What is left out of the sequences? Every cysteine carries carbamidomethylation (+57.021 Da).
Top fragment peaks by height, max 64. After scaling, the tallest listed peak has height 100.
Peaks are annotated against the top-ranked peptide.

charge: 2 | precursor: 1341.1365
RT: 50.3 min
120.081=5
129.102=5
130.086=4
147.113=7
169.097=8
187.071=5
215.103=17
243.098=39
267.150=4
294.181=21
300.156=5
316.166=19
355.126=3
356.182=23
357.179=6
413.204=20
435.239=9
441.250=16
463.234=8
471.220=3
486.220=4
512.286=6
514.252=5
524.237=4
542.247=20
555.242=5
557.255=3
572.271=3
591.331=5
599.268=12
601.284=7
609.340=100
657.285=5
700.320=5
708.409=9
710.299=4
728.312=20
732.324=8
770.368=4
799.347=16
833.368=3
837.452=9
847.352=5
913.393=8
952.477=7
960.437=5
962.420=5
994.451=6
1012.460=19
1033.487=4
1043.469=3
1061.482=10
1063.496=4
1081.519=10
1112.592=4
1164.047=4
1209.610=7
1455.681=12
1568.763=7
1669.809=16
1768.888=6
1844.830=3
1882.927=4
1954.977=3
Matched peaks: [(147.113, "y1"), (294.181, "y2"), (441.250, "y3"), (512.286, "y4"), (609.340, "y5"), (708.409, "y6"), (837.452, "y7"), (952.477, "y8"), (1081.519, "y9"), (1209.610, "y10"), (1455.681, "y12"), (1568.763, "y13"), (1669.809, "y14"), (1768.888, "y15"), (1882.927, "y16"), (243.098, "b2"), (356.182, "b3"), (413.204, "b4"), (542.247, "b5"), (599.268, "b6"), (728.312, "b7"), (799.347, "b8"), (913.393, "b9"), (1012.460, "b10"), (1844.830, "b17"), (129.102, "y1-18"), (130.086, "y1-17"), (1033.487, "y18-17^2"), (524.237, "b5-18"), (710.299, "b7-18"), (994.451, "b10-18"), (215.103, "a2"), (514.252, "a5"), (700.320, "a7"), (169.097, "PA internal"), (187.071, "GE internal"), (300.156, "ELG internal"), (316.166, "PAF internal"), (357.179, "LGEG internal"), (463.234, "PAFF internal"), (120.081, "imm F")]
Likeliest peptide: (+26)-SELGEGEANVTLDMKEDEVPAFFK
Estimated probability: 0.90
Mods: an acetaldehyde adduct on the N-terminus
Calculated mass: 2680.2578 Da
Share of listed intensity explained: 83%
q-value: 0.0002
Order not shown by the fragments: S1-E2, D13-M14

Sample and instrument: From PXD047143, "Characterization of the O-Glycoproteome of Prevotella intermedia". Organism(s): Prevotella intermedia ATCC 25611 = DSM 20706. Conditions of this sample: strain: ATCC 25611. Digestion: trypsin. Measurements were performed with Orbitrap Fusion Lumos as the instrument.